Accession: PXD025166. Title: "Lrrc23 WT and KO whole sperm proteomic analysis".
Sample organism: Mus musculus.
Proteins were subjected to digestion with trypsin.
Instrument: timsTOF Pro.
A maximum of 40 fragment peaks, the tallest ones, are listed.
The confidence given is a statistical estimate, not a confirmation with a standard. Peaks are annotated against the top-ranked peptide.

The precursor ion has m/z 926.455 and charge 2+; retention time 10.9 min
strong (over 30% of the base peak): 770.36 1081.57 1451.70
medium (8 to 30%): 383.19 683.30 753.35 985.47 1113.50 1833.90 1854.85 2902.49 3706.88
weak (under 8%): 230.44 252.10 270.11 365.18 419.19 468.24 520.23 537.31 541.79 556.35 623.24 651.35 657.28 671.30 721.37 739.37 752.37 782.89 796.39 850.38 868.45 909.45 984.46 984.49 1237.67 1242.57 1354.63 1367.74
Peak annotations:
| m/z | ion |
|---|---|
| 1451.70 | y12 |
| 1113.50 | y9 |
| 683.30 | y5 |
| 383.19 | b3-H2O |
| 796.39 | y6 |
| 520.23 | y4 |
| 984.46 | y8 |
| 782.89 | y13²⁺ |
| 270.11 | b2-H2O |
| 468.24 | internal PLQE |
| 1354.63 | y11 |
| 419.19 | y3 |
| 868.45 | b7 |
| 721.37 | b6-H2O |
Leading candidate: (cam)-ETIPLQESTLYTEDR
Match confidence: 0.70
Other possibilities: another sequence or form - 0.30